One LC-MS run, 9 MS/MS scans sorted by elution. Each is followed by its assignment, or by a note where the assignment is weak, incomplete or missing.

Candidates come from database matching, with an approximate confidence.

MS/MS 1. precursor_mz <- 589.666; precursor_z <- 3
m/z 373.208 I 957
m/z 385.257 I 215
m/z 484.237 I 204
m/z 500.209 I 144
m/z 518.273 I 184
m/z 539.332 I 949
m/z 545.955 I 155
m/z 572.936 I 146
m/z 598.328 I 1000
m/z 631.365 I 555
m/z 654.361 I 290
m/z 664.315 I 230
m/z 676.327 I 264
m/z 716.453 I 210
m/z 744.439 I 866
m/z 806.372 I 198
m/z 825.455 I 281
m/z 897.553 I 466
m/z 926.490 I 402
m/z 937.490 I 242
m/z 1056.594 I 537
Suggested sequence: LPSHPVIPTGGIPQPEK (strong)
Stretches of unproven order: L1-V6, P13-Q14, P15-K17
Peak identities:
373.208  y3
598.328  y5
825.455  y8
926.490  y9
631.365  b6
744.439  b7
1056.594  b11
484.237  y4-NH3
716.453  a7

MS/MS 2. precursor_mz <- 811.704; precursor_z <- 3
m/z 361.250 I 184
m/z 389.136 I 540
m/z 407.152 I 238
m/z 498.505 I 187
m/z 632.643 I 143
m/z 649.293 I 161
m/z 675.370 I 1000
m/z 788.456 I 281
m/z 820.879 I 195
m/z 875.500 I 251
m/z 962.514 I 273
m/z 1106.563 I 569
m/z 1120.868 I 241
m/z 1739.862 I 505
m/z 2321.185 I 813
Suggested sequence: EYNLEGSDTESTGSSSIGEQITK isolated at M+1 (moderate); or EYN[Deamidated]LEGSDTESTGSSSIGEQITK (very weak)
Peak identities for the first candidate:
361.250  y3
675.370  y6
788.456  y7
875.500  y8
962.514  y9
1106.563  y11
407.152  b3
649.293  b5

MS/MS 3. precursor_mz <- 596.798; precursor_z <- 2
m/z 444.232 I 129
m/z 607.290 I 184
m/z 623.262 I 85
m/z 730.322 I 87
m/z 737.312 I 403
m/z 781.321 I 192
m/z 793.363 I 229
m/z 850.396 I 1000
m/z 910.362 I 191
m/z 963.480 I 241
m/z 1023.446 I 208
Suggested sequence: GATILNEW[Dioxidation]EK (weak)
Peak identities:
623.262  y4
737.312  y5
850.396  y6
963.480  y7

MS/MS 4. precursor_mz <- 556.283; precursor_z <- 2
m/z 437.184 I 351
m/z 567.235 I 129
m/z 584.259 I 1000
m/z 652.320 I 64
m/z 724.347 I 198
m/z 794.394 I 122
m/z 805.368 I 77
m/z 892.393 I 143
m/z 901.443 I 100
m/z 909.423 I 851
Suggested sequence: NAHNFPLDLA (strong)
Stretches of unproven order: N1-N4, P6-L7, L9-A10
Peak identities:
437.184  b4
584.259  b5
794.394  b7
909.423  b8
567.235  b5-NH3
892.393  b8-NH3

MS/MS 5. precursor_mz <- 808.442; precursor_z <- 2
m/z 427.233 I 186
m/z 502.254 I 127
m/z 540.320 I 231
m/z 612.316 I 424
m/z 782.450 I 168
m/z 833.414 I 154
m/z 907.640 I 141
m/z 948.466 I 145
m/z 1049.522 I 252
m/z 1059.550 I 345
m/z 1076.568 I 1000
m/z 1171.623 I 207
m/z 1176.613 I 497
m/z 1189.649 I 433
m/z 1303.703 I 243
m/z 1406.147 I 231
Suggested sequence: AIQNLFEEGIQLP[Oxidation]K (very weak)
Peak identities:
1076.568  y9
1189.649  y10
1303.703  y11
427.233  b4
540.320  b5
782.450  y7-H2O
1059.550  y9-NH3

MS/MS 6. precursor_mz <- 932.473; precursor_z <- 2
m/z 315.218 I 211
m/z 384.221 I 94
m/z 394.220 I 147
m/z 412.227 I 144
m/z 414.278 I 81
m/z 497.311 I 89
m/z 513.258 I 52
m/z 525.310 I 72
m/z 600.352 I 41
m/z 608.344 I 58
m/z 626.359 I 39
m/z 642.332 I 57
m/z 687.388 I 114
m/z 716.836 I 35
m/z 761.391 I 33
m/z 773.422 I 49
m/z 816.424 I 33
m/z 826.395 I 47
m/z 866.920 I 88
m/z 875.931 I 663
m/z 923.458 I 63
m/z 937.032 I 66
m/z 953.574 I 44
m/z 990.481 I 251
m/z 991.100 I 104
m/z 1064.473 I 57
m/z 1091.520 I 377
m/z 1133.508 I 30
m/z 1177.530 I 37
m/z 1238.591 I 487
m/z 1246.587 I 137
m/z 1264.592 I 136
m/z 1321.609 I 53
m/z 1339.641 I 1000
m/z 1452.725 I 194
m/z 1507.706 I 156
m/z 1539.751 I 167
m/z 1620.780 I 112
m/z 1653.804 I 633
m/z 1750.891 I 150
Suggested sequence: LPGGSITFTC[Propionamide]ESWVAPK (weak); or LPGGSLTFTC[Propionamide]ESWVAPK (weak)
Peak identities for the first candidate:
414.278  y4
600.352  y5
687.388  y6
816.424  y7
990.481  y8
1091.520  y9
1238.591  y10
1339.641  y11
1452.725  y12
1539.751  y13
1653.804  y15
875.931  y16 2+
412.227  b5
525.310  b6
626.359  b7
773.422  b8
1264.592  b12
1620.780  b15
1321.609  y11-H2O
866.920  y16-H2O 2+
608.344  b7-H2O
1246.587  b12-H2O
497.311  a6
923.458  precursor-H2O 2+

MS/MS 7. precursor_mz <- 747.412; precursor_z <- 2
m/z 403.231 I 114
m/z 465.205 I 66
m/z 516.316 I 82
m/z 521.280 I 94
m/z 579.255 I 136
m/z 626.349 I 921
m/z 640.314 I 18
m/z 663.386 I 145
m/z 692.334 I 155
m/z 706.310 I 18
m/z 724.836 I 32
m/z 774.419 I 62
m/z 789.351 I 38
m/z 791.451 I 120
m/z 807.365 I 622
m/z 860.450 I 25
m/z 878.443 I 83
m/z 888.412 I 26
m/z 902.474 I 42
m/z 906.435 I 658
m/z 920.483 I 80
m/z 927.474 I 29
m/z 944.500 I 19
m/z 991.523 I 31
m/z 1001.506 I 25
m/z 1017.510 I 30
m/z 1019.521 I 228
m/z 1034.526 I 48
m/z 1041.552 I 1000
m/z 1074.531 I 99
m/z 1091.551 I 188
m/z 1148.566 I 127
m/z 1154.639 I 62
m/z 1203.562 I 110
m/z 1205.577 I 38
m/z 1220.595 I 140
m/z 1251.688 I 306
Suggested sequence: EIPLPH[Oxidation]EFILNR (weak)
Peak identities:
791.451  y6
944.500  y7
1041.552  y8
521.280  y8 2+
1154.639  y9
1251.688  y10
626.349  y10 2+
774.419  y6-NH3
927.474  y7-NH3
640.314  internal PH[Oxidation]EFI

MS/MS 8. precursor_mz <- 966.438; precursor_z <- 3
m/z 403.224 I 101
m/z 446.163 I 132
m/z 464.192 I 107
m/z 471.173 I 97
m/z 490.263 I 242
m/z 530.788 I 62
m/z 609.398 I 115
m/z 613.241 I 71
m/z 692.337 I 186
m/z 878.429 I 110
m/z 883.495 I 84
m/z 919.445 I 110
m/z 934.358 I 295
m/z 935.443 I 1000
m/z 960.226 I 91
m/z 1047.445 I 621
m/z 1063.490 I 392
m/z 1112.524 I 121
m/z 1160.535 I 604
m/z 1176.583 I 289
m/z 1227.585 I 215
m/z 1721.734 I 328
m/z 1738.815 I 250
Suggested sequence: HYYPDEELITSDEELQGWW[Oxidation]SEVR (moderate)
Peak identities:
403.224  y3
490.263  y4
692.337  y5
878.429  y6
935.443  y7
1063.490  y8
1176.583  y9
464.192  b3
934.358  b7
1047.445  b8
1160.535  b9
1721.734  b14
471.173  internal PDEE

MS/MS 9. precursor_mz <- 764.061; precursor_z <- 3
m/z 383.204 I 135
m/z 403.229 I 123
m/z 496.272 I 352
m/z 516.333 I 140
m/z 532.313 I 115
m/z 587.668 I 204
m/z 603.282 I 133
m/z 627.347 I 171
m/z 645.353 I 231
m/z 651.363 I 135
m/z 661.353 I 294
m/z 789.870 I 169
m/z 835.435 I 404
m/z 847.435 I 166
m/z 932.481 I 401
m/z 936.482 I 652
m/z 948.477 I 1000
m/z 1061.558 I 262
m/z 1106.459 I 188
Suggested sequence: LDPAVYGDPTSLITW[Oxidation]EIVER (weak)
Peak identities:
403.229  y3
645.353  y5
847.435  y6
948.477  y7
1061.558  y8
496.272  b5
627.347  y5-H2O

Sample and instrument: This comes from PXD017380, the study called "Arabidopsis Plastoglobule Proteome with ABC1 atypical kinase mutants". Biological source: Arabidopsis thaliana. Sample details: strain: Col-0; time: 2.5 weeks growth; medium: soil, 16 hour photoperiod. Protein digestion was performed with trypsin. The instrument used was Q Exactive.